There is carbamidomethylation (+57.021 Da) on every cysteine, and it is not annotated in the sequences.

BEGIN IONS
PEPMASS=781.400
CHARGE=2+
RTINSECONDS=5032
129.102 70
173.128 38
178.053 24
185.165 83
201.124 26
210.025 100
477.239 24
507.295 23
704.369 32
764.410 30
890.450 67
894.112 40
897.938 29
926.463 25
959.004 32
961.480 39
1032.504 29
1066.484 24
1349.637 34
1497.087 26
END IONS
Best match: VITDTAAWVQSQSR
Confidence in the match: 90%
Modified residues: none
Molecular formula: C67H108N20O23
Theoretical neutral mass: 1560.7896 Da
Intensity explained: 39%
Bond coverage: 6 of 13
Protein's organism: Caenorhabditis elegans
Observed mass: 1560.785 Da
Residues the ladder does not order: V1-I2, T3-T5, V9-Q10, S11-R14
Interpreted peaks: a2 185.17 | y7 890.45 | y8 961.48 | y12 1349.64 | y6 704.37 | y9 1032.50 | y4 477.24

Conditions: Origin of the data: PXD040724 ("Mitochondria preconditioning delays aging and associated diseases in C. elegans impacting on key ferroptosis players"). Derived from Caenorhabditis elegans. The sample: material: whole worms; extract: tryptic digest of worm lysate. Enzymatic digestion was performed using trypsin. The mass spectrometer used for acquisition was Q Exactive.